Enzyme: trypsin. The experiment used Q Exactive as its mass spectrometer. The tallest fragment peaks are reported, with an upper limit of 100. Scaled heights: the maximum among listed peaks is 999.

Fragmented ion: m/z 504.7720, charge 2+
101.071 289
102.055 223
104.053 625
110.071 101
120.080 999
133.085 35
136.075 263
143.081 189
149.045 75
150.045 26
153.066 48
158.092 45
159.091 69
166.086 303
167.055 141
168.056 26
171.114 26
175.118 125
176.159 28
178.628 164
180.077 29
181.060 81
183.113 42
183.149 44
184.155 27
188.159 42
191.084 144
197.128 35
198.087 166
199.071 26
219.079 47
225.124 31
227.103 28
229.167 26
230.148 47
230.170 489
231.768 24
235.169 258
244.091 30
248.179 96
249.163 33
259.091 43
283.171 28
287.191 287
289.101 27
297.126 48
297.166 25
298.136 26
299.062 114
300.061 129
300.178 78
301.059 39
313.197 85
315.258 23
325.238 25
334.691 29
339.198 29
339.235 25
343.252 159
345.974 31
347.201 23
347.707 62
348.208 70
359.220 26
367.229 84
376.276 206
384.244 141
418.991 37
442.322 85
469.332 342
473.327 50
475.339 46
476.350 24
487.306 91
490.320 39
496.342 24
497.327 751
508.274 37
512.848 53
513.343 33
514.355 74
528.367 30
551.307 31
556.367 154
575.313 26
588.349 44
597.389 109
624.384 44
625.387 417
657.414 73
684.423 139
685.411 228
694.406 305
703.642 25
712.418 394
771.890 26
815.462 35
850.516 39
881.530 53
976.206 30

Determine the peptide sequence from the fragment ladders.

Precursor m/z 504.7720 at 2+ works out to 1007.529 Da neutral mass.

Beginning at a proton (1.007), read the b ions from the N-terminus:
b1 287.191: +286.184 = G with the terminal +229.16
b2 384.244: +97.053 = P
b3 497.327: +113.083 = L/I
b4 625.387: +128.060 = Q
b5 712.418: +87.031 = S
The gap from the last b ion to the whole peptide (MH+, less water) is 278.11, which corresponds to possibly D + Y, or F + M

Together the steps give [TMT6plex]-GPLQS(278.11 Da), with each open stretch written as its mass. Read L as L or I.

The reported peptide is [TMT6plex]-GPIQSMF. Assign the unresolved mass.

The gap of 278.11 is MF, calculated 278.109.
The whole peptide comes to 1007.531 Da, against 1007.529 measured.

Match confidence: 0.98
Peak annotations:
  166.086 y1
  297.126 y2
  287.191 b1
  384.244 b2
  497.327 b3
  625.387 b4
  712.418 b5
  694.406 b5-H2O
  469.332 a3
  597.389 a4
  684.423 a5
  191.084 internal SM-CO
  219.079 internal SM
  101.071 imm Q
  104.053 imm M
  120.080 imm F
  230.170 intact tag